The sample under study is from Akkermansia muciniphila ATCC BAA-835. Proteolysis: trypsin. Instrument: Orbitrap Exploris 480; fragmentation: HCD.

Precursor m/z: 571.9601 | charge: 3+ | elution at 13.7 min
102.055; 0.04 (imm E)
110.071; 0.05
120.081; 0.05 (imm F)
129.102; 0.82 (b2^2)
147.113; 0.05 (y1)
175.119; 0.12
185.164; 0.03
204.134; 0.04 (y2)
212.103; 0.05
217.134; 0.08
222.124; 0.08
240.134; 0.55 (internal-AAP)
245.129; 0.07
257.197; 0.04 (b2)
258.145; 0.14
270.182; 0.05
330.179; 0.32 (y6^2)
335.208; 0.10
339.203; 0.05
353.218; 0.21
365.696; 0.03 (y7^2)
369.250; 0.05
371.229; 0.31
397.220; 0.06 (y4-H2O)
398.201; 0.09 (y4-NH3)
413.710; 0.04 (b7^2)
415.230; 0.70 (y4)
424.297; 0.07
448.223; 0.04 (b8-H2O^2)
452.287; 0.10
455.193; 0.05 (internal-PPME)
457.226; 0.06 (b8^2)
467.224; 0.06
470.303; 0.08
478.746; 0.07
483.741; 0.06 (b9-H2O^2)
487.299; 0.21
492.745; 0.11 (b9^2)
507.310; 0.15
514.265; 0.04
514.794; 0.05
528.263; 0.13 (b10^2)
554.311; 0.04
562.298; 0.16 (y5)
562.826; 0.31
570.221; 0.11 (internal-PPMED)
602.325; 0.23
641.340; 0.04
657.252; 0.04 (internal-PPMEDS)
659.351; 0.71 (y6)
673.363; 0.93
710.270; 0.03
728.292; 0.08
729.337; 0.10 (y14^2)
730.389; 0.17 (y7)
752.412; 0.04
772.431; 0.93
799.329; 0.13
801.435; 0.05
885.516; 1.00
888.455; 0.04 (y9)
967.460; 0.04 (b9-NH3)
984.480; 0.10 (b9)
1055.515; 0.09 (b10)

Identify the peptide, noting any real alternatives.
KKPPMEDSAAPFPNGK
Confidence: firm
Probably mixed in: EKLVADNVVR, charge 2, m/z 571.83; its peaks: y1 175.119, b2 258.145, b3 371.229, y4 487.299, y5 602.325, y6 673.363, y7 772.431, y8 885.516